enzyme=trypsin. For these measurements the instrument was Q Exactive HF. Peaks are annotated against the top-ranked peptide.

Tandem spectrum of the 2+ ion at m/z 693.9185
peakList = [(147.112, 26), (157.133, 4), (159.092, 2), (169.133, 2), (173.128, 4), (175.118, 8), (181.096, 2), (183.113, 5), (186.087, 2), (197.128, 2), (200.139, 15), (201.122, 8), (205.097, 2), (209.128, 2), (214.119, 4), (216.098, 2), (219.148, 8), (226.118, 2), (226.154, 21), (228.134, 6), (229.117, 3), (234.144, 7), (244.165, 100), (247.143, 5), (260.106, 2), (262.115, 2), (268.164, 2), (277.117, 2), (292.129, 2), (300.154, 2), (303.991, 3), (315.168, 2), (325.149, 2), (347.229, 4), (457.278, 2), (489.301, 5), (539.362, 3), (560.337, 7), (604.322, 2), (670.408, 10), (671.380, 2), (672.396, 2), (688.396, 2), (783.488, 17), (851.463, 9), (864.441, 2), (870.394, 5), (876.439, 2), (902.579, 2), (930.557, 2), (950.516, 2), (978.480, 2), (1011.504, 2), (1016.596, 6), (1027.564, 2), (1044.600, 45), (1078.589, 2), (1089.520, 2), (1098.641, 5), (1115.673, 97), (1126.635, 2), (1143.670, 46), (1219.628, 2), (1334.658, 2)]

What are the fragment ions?
147.112: y1, 244.165: y2, 457.278: y5, 539.362: b5, 670.408: b6, 783.488: b7, 930.557: b8, 1044.600: b10, 1143.670: b11, 226.154: y2-H2O, 1027.564: b10-NH3, 1126.635: b11-NH3, 1115.673: a11, 169.133: internal VP-CO, 197.128: internal VP, 205.097: internal FG, 214.119: internal GGV

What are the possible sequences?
{"RGVLLMLFGGVPK": "99%"}